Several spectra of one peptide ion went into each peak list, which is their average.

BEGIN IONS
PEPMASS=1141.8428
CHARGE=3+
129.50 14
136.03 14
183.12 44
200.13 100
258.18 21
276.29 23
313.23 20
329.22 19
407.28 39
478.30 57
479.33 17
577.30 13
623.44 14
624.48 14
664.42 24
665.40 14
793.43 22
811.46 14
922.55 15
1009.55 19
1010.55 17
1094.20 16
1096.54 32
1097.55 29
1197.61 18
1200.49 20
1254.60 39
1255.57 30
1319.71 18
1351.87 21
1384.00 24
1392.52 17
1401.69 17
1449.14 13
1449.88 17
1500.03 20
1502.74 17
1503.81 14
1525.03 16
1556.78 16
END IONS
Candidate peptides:
#1 AQLNTLQQQMGHTYSGYTM(ox)GTSSEESVAMEK	likely
#2 AQLNTLQQQM(ox)GHTYSGYTMGTSSEESVAMEK	unlikely
The peaks do not settle the modification site.
Annotated peaks under the best match:
276.29	y(2) +EK
407.28	y(3) +M
478.30	y(4) +A
577.30	y(5) +V
664.42	y(6) +S
793.43	y(7) +E
922.55	y(8) +E
1009.55	y(9) +S
1096.54	y(10) +S
1197.61	y(11) +T
1254.60	y(12) +G
1401.69	y(13) +M(ox)
1502.74	y(14) +T
1200.49	y(22)++
1392.52	y(25)++ +QQQ
200.13	b(2) +AQ
313.23	b(3) +L
258.18	y(2)-H2O
183.12	b(2)-NH3
623.44	b(6)-H2O
136.03	immonium Y
479.33	y(4) isotope
1255.57	y(12) isotope
1503.81	y(14) isotope

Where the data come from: Origin (species): Zea mays. Peptide fragmentation: HCD. MS2 resolution: low (0.5 m/z tolerance).